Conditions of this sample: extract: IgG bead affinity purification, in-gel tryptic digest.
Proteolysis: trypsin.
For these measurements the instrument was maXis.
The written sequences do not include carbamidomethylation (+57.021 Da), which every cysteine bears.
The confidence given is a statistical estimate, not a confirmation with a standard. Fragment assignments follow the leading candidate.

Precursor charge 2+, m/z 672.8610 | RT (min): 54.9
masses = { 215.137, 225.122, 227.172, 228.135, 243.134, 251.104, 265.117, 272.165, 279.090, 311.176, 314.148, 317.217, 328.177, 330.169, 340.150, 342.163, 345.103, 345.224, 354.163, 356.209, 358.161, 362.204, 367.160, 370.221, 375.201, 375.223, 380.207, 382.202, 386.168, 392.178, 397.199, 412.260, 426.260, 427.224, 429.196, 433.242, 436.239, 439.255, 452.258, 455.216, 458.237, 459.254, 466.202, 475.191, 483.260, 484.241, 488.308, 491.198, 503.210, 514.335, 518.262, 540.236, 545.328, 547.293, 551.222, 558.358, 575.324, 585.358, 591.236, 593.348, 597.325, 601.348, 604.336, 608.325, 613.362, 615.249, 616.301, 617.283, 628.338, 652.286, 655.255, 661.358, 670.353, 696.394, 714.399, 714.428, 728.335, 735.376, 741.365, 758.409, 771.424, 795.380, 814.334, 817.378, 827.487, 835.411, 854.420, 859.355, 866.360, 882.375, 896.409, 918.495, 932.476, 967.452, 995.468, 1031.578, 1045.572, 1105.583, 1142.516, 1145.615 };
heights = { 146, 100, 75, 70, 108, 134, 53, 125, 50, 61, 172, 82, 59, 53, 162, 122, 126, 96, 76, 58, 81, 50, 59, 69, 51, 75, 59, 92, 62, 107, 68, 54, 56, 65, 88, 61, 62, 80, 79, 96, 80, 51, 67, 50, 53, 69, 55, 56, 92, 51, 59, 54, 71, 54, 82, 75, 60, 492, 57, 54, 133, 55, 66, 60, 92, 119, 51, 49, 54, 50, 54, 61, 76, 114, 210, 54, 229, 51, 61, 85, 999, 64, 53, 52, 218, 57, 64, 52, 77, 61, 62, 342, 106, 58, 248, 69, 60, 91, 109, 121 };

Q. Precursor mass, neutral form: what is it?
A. Neutral mass: 1343.707 Da; formula: (m/z − 1.00728) × 2.

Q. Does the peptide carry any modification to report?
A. No modification to report.

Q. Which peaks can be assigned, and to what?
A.
y3 317.217
y5 545.328
y7 771.424
y8 918.495
y9 1031.578
y10 1145.615
b3 314.148
b4 427.224
y11-H2O^2 628.338
int. ELD-H2O 340.150
int. ELD 358.161
int. NLF 375.201

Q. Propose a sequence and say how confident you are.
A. AQNLFPELDGLK (confidence 99%)

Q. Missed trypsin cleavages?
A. Zero missed sites.

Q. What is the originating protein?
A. J domain-containing protein (AXX17_At5g52090, A0A178UPU4), residues 34 to 45 (not unique: other genes encoding it, 3).

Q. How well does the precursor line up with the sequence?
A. The m/z calculates to 672.8615, so the error is -0.8 ppm.